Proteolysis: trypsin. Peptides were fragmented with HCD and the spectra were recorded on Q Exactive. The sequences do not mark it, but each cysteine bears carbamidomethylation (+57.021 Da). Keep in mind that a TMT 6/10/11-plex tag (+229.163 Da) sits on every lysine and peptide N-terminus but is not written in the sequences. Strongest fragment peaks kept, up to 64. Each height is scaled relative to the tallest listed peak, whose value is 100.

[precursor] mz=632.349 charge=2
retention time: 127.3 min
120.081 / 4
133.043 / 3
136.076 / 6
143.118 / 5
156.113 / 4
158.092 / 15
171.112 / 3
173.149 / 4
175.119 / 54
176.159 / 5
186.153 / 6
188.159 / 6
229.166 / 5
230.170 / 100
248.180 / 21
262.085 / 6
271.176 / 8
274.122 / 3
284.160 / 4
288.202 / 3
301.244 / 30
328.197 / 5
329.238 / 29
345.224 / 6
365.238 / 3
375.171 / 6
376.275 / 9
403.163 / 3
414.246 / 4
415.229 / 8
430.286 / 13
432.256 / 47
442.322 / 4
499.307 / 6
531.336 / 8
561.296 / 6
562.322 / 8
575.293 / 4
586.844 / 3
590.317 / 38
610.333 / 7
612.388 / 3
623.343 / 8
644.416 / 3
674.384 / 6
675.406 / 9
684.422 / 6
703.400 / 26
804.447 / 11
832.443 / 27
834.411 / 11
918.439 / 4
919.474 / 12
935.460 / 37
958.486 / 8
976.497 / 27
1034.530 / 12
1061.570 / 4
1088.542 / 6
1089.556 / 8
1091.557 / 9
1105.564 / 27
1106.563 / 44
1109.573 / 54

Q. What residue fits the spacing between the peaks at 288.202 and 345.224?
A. The gap amounts to 57.022; the matching residue is glycine (G) at residue mass 57.021.

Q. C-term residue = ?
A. Arginine, symbol R.

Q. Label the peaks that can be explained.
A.
175.119: y1
288.202: y2
345.224: y3
432.256: y4
561.296: y5
674.384: y6
834.411: y7
935.460: y8
329.238: b1
430.286: b2
590.317: b3
703.400: b4
832.443: b5
919.474: b6
976.497: b7
158.092: y1-NH3
271.176: y2-NH3
328.197: y3-NH3
414.246: y4-H2O
415.229: y4-NH3
918.439: y8-NH3
958.486: b7-H2O
301.244: a1
562.322: a3
675.406: a4
804.447: a5
623.343: prec-H2O++
143.118: internal GL-CO
171.112: internal GL
262.085: internal TC
274.122: internal CL
375.171: internal TCL
403.163: internal CLE
133.043: immonium C(cam)
230.170: intact tag

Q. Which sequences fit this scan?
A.
1. VTCLESGLR: 99%